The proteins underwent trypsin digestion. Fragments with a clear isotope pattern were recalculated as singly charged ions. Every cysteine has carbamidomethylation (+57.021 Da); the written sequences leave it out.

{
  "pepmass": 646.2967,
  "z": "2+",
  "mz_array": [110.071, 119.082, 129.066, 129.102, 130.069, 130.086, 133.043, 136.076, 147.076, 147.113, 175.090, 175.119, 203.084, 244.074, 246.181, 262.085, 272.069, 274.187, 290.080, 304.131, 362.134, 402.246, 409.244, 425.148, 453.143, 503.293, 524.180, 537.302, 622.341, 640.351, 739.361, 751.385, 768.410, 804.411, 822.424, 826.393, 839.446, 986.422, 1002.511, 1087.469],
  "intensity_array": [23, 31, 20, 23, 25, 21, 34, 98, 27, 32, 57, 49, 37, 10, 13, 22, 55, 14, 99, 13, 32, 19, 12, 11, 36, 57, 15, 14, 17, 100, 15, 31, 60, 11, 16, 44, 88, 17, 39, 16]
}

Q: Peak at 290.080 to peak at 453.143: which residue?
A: The observed gap, 163.063, agrees with the residue mass of tyrosine (Y), 163.063.

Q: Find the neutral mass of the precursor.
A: With 1.00728 as the proton mass, (m/z − 1.00728) × 2 = 1290.579 Da.

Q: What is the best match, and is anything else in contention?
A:
1) (fo)-TCYAQHTQVR [probable, 90%]

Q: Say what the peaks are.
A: imm. H 110.071 | imm. C(cam) 133.043 | imm. Y 136.076 | y1 175.119 | a2 262.085 | b2-H2O 272.069 | y2 274.187 | b2 290.080 | y3 402.246 | a3 425.148 | b3 453.143 | y4 503.293 | b4 524.180 | y5-H2O 622.341 | y5 640.351 | y6-NH3 751.385 | y6 768.410 | y7-NH3 822.424 | y7 839.446 | y8 1002.511

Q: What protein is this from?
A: Small ribosomal subunit protein eS1 (Q95V35, Spodoptera frugiperda), residues 156 to 165.